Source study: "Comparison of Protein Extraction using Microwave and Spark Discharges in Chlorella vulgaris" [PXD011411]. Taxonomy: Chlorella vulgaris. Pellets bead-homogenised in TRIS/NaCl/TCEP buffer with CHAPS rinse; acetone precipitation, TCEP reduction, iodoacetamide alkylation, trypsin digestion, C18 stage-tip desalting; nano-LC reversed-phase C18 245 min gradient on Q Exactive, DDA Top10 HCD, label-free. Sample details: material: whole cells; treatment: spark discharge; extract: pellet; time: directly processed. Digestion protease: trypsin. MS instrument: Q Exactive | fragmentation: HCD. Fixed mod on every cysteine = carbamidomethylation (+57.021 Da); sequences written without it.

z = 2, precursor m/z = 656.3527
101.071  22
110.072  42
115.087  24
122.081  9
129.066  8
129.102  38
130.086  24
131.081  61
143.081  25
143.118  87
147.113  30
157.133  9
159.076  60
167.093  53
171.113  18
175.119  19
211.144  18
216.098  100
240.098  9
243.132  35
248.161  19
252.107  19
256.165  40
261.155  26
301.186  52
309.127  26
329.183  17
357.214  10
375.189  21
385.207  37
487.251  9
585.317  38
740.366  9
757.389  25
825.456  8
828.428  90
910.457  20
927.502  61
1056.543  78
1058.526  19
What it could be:
1) AAIEVANRPENK (99%)
Modifications: none
Mass error: -2.6 ppm
Species: Chlorella vulgaris
Ions assigned:
115.087 a(2)
129.102 y(1)-H2O
130.086 y(1)-NH3
143.081 b(2)
143.118 internal VA-CO
147.113 y(1)
171.113 internal VA
243.132 internal IE
256.165 b(3)
261.155 y(2)
357.214 a(4)
385.207 b(4)
487.251 y(4)
585.317 y(10)²⁺
740.366 y(6)-NH3
757.389 y(6)
825.456 b(8)
828.428 y(7)
927.502 y(8)
1056.543 y(9)